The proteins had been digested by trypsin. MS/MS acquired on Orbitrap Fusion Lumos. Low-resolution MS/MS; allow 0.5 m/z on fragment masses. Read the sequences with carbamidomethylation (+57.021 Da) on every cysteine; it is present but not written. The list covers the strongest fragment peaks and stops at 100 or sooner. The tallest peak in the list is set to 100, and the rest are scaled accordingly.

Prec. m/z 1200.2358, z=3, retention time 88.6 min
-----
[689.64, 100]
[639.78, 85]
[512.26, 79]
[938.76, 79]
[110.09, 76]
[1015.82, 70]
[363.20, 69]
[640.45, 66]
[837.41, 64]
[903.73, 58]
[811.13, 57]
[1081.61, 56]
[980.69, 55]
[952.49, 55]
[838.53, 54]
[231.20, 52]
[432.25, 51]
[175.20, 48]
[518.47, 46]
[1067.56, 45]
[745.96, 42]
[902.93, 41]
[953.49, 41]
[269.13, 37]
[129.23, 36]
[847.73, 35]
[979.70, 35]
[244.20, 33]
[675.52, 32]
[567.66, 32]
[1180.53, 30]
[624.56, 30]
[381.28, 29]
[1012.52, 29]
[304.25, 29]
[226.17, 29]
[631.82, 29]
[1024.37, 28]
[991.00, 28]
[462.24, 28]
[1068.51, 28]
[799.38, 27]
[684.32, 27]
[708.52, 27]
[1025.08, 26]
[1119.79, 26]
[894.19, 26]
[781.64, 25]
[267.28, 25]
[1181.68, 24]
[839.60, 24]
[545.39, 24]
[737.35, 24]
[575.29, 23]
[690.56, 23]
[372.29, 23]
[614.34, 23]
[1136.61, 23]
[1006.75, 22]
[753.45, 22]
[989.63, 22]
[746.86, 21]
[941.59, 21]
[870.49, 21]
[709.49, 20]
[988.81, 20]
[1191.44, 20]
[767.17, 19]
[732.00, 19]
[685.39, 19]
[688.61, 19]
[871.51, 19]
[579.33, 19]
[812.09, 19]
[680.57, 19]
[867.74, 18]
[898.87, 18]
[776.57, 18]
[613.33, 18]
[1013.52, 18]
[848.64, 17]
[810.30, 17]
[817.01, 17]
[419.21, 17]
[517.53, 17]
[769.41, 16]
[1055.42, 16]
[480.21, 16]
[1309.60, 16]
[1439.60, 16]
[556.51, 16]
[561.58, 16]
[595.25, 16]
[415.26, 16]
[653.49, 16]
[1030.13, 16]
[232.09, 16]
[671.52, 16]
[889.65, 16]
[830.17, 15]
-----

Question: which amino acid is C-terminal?
Arginine, i.e. R.

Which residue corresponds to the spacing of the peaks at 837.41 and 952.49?
With a residue mass of 115.03, aspartate (D) matches the gap of 115.08.

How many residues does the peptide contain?
It has 32 residues.

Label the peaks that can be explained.
y1 +R: 175.20
y2 +E: 304.25
y3 +K: 432.25
y4 +L: 545.39
y5 +Y: 708.52
y6 +E: 837.41
y6(2+): 419.21
y7 +D: 952.49
y8 +D: 1067.56
y9 +L: 1180.53
y10 +E: 1309.60
y12(2+) +LE: 776.57
y28(3+): 1030.13
b2 +DK: 244.20
b3 +H: 381.28
b4 +M: 512.26
b5 +T: 613.33
b6 +A: 684.32
b7 +D: 799.38
b8 +A: 870.49
b10 +AA: 1012.52
b11(2+) +H: 575.29
b12(2+) +E: 639.78
b13(2+) +V: 689.64
b14(2+) +I: 745.96
b15(2+) +E: 810.30
b17(2+) +GQ: 902.93
b18(2+) +A: 938.76
y3-NH3: 415.26
b2-H2O: 226.17
b3-H2O: 363.20
b5-H2O: 595.25
imm(H): 110.09
y7 isotope: 953.49
b10 isotope: 1013.52
y8 isotope: 1068.51
y9 isotope: 1181.68

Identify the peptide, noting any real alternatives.
DKHMTADAAAHEVIEGQATALEELDDEYLKER - confident, 99%